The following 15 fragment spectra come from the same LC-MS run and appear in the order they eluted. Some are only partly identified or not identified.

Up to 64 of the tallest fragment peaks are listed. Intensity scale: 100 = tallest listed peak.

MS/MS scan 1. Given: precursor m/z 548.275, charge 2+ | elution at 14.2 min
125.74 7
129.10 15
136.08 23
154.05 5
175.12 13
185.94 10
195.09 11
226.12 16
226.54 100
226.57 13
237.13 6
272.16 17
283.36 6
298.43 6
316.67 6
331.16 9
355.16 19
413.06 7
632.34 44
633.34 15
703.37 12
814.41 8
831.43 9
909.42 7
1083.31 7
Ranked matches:
  YTQAPSSVSR | 90%
Modifications: none
Theoretical neutral mass: 1094.5356 Da
Backbone bonds with an ion: 4 of 9
Neutral mass: 1094.535 Da
Labelled peaks: 136.08 = immonium Y, 175.12 = y1, 237.13 = a2, 316.67 = y6^2+, 632.34 = y6, 703.37 = y7, 814.41 = y8-NH3, 831.43 = y8

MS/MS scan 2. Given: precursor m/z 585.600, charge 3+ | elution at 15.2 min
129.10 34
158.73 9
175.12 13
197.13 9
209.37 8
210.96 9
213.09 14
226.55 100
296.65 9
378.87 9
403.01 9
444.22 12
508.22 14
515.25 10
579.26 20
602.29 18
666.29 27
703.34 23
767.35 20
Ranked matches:
  EKGSDIETQTSAAM(ox)DR | 90%
Modifications: oxidation on M14
Theoretical neutral mass: 1753.7789 Da
Backbone bonds with an ion: 4 of 15
Source protein: Transaldolase (FOMPIDRAFT_1025945, S8F8Q4)
Neutral mass: 1753.778 Da
Labelled peaks: 175.12 = y1, 444.22 = y4-CH4SO, 508.22 = y4, 579.26 = y5, 602.29 = y6-CH4SO, 666.29 = y6, 703.34 = y7-CH4SO

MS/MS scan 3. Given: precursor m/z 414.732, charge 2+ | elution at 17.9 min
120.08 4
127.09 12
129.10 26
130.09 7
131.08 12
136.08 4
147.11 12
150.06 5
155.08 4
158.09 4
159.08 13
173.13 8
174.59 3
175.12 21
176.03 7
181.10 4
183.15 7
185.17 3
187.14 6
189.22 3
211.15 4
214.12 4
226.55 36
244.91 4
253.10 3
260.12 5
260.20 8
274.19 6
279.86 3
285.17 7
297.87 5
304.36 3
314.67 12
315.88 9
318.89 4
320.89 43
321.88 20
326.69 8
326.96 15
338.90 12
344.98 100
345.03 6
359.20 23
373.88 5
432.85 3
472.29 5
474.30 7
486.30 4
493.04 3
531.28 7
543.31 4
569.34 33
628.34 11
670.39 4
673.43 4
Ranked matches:
  SATPIPSR | 70%
  something unlisted | 30%
Neutral mass: 827.449 Da
Labelled peaks: 131.08 = a2, 158.09 = y1-NH3, 159.08 = b2, 175.12 = y1, 260.12 = b3, 285.17 = y5^2+, 326.69 = y6-H2O^2+, 359.20 = y3, 472.29 = y4, 569.34 = y5, 670.39 = y6

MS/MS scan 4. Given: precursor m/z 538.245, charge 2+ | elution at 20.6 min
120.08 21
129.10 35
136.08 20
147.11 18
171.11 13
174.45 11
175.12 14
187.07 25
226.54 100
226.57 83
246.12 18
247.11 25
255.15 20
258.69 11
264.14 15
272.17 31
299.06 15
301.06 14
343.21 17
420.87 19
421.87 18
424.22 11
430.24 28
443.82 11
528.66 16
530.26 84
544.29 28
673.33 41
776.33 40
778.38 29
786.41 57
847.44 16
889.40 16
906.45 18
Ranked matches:
  DALGC(cam)EASPR | 90%
Modifications: carbamidomethylation on C5
Theoretical neutral mass: 1074.4764 Da
Backbone bonds with an ion: 5 of 9
Source protein: Ras-GAP domain-containing protein (FOMPIDRAFT_149416, S8FR93)
Neutral mass: 1074.475 Da
Labelled peaks: 175.12 = y1, 187.07 = b2, 255.15 = y2-NH3, 272.17 = y2, 430.24 = y4, 776.33 = y7

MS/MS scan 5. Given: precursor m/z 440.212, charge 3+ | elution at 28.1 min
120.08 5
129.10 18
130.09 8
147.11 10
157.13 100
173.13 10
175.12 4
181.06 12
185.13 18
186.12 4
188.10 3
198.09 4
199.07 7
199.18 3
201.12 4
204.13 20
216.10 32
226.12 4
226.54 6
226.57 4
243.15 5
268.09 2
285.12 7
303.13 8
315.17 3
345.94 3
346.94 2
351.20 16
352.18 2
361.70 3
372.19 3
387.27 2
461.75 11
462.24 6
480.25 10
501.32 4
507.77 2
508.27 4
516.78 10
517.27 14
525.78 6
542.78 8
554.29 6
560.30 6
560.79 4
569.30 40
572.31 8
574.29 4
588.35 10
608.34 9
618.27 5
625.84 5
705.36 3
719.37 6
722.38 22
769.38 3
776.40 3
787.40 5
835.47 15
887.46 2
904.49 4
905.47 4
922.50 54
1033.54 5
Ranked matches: no reliable match
Neutral mass: 1317.614 Da

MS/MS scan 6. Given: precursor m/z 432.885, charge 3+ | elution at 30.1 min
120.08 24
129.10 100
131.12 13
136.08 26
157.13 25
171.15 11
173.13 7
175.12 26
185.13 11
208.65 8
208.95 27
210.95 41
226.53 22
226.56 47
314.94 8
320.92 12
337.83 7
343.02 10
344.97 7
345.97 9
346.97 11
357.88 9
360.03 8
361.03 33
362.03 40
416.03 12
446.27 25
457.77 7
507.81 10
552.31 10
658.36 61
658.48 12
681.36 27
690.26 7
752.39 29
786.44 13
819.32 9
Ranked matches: unassigned
Neutral mass: 1295.633 Da

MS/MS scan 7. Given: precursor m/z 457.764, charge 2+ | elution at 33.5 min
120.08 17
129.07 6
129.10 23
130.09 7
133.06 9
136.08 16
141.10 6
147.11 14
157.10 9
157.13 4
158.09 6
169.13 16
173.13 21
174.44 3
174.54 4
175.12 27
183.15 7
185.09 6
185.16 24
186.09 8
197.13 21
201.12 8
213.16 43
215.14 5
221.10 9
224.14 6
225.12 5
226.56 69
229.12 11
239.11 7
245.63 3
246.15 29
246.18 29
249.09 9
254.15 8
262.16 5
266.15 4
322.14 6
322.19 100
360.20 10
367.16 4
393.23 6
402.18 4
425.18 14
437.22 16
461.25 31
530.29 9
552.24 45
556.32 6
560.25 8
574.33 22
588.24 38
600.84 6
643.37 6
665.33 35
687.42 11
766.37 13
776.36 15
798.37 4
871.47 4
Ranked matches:
  ASLLHAFR | 80%
  something unlisted | 20%
Neutral mass: 913.513 Da
Labelled peaks: 120.08 = immonium F, 158.09 = y1-NH3, 175.12 = y1, 254.15 = b3-H2O, 322.19 = y2, 393.23 = y3, 530.29 = y4, 643.37 = y5
Looks chimeric with: HTADYPLLTGQR (3+, m/z 457.91): 239.11 = b2, 360.20 = y3, 425.18 = b4, 461.25 = y4, 574.33 = y5, 588.24 = b5, 687.42 = y6

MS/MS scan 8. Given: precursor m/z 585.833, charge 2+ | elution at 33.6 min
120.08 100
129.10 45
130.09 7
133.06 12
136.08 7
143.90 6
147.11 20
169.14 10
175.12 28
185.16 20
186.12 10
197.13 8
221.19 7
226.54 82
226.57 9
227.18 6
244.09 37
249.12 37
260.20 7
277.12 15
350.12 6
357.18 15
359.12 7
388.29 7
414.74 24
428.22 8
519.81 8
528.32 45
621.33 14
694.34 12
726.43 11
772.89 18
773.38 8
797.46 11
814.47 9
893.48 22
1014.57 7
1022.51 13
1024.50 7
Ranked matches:
  DQLALEVARR | 85%
  something unlisted | 15%
Modifications: none
Theoretical neutral mass: 1169.6517 Da
Backbone bonds with an ion: 5 of 9
Source protein: TauD/TfdA-like domain-containing protein (FOMPIDRAFT_1046262, S8FT35)
Neutral mass: 1169.651 Da
Labelled peaks: 175.12 = y1, 244.09 = b2, 357.18 = b3, 428.22 = b4, 519.81 = y9-NH3^2+, 528.32 = y9^2+, 726.43 = y6-NH3, 797.46 = y7-NH3

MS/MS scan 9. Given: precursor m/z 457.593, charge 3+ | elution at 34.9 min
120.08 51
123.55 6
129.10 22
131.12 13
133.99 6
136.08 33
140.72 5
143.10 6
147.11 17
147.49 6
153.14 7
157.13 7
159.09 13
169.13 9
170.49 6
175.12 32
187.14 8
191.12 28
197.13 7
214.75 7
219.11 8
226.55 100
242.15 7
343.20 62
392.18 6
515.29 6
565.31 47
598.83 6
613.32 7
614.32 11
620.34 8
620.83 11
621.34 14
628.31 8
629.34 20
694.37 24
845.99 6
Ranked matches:
  IQTLWVANNRR | 65%
  something unlisted | 35%
Neutral mass: 1369.757 Da
Labelled peaks: 159.09 = immonium W, 175.12 = y1, 242.15 = b2, 343.20 = b3, 565.31 = y9^2+, 598.83 = b10^2+, 613.32 = y5-NH3, 620.34 = y10-H2O^2+, 620.83 = y10-NH3^2+, 629.34 = y10^2+

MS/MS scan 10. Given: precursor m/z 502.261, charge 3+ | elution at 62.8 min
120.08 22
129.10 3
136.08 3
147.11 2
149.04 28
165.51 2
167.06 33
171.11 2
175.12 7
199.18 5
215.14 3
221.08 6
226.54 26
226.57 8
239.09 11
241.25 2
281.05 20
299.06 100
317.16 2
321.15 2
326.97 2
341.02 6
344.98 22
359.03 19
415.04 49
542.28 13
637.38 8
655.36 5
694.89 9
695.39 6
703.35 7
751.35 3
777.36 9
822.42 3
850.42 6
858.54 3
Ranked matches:
  VFRNEGFLGFYR | 90%
Modifications: none
Theoretical neutral mass: 1503.7623 Da
Backbone bonds with an ion: 4 of 11
Source protein: Mitochondrial aspartate-glutamate transporter AGC1 (FOMPIDRAFT_1022455, S8FQH4)
Neutral mass: 1503.761 Da
Labelled peaks: 120.08 = immonium F, 136.08 = immonium Y, 175.12 = y1, 321.15 = y2-NH3, 542.28 = y4, 655.36 = y5, 703.35 = b6, 822.42 = a7, 850.42 = b7

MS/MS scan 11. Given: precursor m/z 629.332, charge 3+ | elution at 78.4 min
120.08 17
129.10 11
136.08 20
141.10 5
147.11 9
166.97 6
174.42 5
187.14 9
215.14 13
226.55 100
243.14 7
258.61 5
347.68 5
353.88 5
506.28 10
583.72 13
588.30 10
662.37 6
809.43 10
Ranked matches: unidentified
Neutral mass: 1884.974 Da

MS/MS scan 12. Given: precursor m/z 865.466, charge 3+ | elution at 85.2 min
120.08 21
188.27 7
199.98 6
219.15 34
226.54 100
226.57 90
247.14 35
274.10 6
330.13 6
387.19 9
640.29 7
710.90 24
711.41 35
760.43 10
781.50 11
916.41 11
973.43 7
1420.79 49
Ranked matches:
  STTLPLFWDLSSASAKTRIDASVK | 30%
  something unlisted | 70%
Neutral mass: 2593.376 Da
Labelled peaks: 120.08 = immonium F, 274.10 = DAS internal, 387.19 = IDAS internal, 710.90 = y14^2+, 711.41 = y14^2+ isotope, 760.43 = b7, 1420.79 = y14

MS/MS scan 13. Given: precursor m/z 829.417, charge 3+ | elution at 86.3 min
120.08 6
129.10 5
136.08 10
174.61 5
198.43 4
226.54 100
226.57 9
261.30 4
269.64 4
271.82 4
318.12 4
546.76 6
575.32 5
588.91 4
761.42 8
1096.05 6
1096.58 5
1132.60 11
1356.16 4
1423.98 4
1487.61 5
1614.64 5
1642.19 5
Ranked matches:
  VM(ox)DFKNVQNYVSNGLSVIESAR | 60%
  something unlisted | 40%
Neutral mass: 2485.229 Da
Labelled peaks: 120.08 = immonium F, 136.08 = immonium Y, 546.76 = b9^2+, 575.32 = y5, 761.42 = y7, 1132.60 = y11

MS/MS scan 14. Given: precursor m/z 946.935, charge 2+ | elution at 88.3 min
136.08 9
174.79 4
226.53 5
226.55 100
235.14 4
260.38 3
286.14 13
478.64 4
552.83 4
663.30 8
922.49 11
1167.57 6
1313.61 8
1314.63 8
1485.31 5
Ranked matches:
  ADVYMFDEPSSYLDIK | 60%
  something unlisted | 40%
Neutral mass: 1891.855 Da
Labelled peaks: 136.08 = immonium Y, 286.14 = b3, 663.30 = PSSYLD internal, 922.49 = y8, 1313.61 = y11

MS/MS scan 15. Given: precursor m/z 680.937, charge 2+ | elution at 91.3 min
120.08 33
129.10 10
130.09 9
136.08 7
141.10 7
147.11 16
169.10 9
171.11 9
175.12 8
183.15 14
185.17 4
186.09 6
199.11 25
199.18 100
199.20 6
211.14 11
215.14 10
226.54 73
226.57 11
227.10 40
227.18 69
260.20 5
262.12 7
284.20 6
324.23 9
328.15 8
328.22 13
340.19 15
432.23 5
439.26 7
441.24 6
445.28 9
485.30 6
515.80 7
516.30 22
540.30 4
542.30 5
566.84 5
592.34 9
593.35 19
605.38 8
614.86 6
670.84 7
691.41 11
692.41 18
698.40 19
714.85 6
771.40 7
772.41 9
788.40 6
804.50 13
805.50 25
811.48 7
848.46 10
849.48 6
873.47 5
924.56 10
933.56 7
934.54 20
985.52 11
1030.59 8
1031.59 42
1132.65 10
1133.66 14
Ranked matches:
  LLPIILPALQNR | 75%
  something unlisted | 25%
Neutral mass: 1359.859 Da
Labelled peaks: 175.12 = y1, 199.18 = a2, 227.18 = b2, 324.23 = b3, 698.40 = y6, 811.48 = y7, 924.56 = y8
Looks chimeric with: LITPEIVFNAIK (2+, m/z 679.41): 147.11 = y1, 260.20 = y2, 328.22 = b3, 445.28 = y4, 592.34 = y5, 691.41 = y6, 804.50 = y7, 1030.59 = y9

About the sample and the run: Species sampled: Fomitopsis pinicola. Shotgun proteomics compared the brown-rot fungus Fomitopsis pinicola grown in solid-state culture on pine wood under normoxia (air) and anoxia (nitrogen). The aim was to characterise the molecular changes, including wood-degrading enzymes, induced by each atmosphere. Proteins run briefly into SDS-PAGE, excised as a single band, trypsin digested; peptides analysed by LC-MS/MS on an Orbitrap (Q-Exactive HF / Exploris 480). Cleaved with trypsin. Mass spectrometer: Orbitrap Exploris 480.